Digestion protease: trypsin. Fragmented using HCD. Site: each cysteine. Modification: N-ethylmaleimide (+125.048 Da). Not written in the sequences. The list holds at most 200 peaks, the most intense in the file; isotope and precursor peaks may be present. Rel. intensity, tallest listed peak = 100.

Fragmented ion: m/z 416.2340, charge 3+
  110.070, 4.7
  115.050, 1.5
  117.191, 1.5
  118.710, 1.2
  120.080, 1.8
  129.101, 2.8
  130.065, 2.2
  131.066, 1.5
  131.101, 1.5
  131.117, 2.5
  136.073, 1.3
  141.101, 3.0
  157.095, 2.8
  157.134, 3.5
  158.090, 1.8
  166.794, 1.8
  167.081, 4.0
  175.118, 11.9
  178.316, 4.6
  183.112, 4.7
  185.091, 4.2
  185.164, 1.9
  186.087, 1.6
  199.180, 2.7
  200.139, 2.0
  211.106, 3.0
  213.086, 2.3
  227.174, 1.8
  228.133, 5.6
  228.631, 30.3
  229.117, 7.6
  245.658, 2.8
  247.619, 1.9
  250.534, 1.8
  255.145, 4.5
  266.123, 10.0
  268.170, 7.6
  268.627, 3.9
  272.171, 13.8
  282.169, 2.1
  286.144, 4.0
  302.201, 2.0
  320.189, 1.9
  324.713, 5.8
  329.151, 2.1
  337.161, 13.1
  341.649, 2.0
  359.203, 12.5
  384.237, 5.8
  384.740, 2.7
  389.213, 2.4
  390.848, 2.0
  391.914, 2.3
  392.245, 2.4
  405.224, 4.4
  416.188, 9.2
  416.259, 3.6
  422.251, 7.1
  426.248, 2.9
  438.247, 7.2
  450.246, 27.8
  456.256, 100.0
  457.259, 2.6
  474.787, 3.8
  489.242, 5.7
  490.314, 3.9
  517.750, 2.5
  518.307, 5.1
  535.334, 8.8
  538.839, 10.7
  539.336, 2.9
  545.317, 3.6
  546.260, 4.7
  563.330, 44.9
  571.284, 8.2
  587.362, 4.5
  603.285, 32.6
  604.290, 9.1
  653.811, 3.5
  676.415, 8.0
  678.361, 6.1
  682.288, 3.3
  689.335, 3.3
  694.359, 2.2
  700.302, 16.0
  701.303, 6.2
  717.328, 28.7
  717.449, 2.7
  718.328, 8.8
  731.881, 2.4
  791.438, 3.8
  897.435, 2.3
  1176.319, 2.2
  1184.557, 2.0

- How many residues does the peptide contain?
  Residues: 12.

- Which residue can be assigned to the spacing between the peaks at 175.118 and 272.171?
  The observed gap, 97.053, agrees with the residue mass of proline (P), 97.053.

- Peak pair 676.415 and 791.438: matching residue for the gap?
  Between the peaks lies a gap of 115.023, matching aspartate (D), for which the residue mass is 115.027.

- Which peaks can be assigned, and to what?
  y1 +R (175.12), y2 +P (272.17), y3 +S (359.20), y4 +P (456.26), y4^2+ (228.63), y5 +D (571.28), y5^2+ (286.14), b3 +AGH (266.12), b4 +A (337.16), b5 +L (450.25), b6 +L (563.33), b6^2+ (282.17), b7 +L (676.42), b8 +D (791.44), y1-NH3 (158.09), y2-NH3 (255.15), y4-H2O (438.25), b6-H2O (545.32), a5 (422.25), a6 (535.33), PS-CO internal (157.10), PS-H2O internal (167.08), PS internal (185.09), LL-CO internal (199.18), DP internal (213.09), LL internal (227.17), LD internal (229.12), immonium H (110.07), y4 isotope (457.26)

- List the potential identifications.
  {"AGHALLLDPSPR": "99%"}

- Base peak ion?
  m/z 456.256, ion y4, the last 4 residues (PSPR), charge 1+.

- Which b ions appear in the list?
  b3, b4, b5, b6, b7 and b8.

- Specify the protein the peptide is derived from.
  RHTO0S06e02476g1_1 (RHTO0S_06e02476g, A0A061AWF4, Rhodotorula toruloides), residues 583 to 594; it is shared, with other genes numbering 3.